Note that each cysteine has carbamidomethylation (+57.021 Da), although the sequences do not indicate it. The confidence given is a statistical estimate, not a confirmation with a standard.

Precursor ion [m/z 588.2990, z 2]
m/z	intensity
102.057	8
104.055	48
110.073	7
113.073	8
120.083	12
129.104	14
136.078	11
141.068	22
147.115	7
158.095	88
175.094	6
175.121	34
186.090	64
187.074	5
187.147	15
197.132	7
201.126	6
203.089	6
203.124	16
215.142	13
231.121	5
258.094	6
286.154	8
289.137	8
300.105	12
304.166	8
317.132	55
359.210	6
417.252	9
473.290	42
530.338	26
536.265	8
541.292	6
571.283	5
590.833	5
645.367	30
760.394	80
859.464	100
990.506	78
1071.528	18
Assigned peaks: 175.12 is y1 +R | 304.17 is y2 +E | 417.25 is y3 +L | 530.34 is y4 +L | 645.37 is y5 +D | 760.39 is y6 +D | 859.46 is y7 +V | 990.51 is y8 +M | 186.09 is b2 +NA | 317.13 is b3 +M | 286.15 is y2-H2O | 300.11 is b3-NH3 | 158.10 is a2 | 289.14 is a3 | 175.09 is int. AM-CO | 203.09 is int. AM | 203.12 is int. MV-CO | 231.12 is int. MV | 102.06 is imm. E | 104.06 is imm. M
What it could be:
1. NAMVDDLLER [near certain]
Modifications: none; Backbone bonds with an ion: 8 of 9; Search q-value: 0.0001

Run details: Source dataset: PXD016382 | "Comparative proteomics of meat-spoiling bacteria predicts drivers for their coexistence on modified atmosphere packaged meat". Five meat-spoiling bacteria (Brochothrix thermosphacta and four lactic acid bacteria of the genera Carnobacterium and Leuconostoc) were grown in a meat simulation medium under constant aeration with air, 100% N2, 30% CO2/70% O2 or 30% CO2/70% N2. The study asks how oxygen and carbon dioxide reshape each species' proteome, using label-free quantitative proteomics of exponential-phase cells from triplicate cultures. Sample details: material: bacterial cells; medium: meat simulation medium; time: exponential growth phase. Digestion: trypsin. Fragmentation by HCD; spectra measured on Q Exactive HF-X.